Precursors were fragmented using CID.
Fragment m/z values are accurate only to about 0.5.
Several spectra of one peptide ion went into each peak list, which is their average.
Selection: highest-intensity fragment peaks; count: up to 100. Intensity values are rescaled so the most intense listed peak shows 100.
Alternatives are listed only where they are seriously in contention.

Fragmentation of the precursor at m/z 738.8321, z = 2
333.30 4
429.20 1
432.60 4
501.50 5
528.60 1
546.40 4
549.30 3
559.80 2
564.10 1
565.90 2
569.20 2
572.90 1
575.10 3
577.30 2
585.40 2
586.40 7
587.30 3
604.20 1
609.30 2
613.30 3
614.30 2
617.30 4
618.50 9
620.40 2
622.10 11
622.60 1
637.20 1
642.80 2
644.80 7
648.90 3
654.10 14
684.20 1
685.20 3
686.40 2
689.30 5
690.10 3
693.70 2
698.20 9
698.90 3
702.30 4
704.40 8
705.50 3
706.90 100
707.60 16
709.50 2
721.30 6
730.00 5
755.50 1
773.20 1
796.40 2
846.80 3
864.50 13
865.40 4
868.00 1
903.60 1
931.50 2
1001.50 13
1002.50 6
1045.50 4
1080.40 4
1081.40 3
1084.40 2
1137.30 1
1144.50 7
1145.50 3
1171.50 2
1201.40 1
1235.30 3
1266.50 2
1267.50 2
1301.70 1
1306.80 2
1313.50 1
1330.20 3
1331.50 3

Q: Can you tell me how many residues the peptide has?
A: A total of 14 residues.

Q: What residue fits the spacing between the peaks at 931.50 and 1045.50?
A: They sit 114.00 apart, and that matches asparagine (N) (residue mass 114.04).

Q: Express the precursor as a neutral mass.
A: Computed: 1475.650 Da. Method: (m/z − 1.00728) × 2.

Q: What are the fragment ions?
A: 333.30 is y3 +GEK, 546.40 is y5 +NV, 617.30 is y6 +A, 704.40 is y7 +S, 864.50 is y8 +C(cam), 1001.50 is y9 +H, 501.50 is y9 2+, 618.50 is y11 2+ +SM(ox), 654.10 is y12 2+ +A, 613.30 is b6, 931.50 is b9 +C(cam)SA, 1045.50 is b10 +N, 1144.50 is b11 +V, 730.00 is precursor-H2O 2+, 705.50 is y7 isotope, 865.40 is y8 isotope, 1002.50 is y9 isotope, 1145.50 is b11 isotope

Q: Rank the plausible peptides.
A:
* GIASM(ox)HC(cam)SANVGEK [near certain, 99%]

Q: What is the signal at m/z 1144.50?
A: m/z 1144.50 corresponds to b11, i.e. the first 11 residues (GIASMHCSANV), charge 1+.

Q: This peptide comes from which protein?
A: Phosphoenolpyruvate carboxykinase (ATP) (pckA, P22259), residues 227 to 240.

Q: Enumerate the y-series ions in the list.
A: y3, y5, y6, y7, y8, y9, y11 and y12.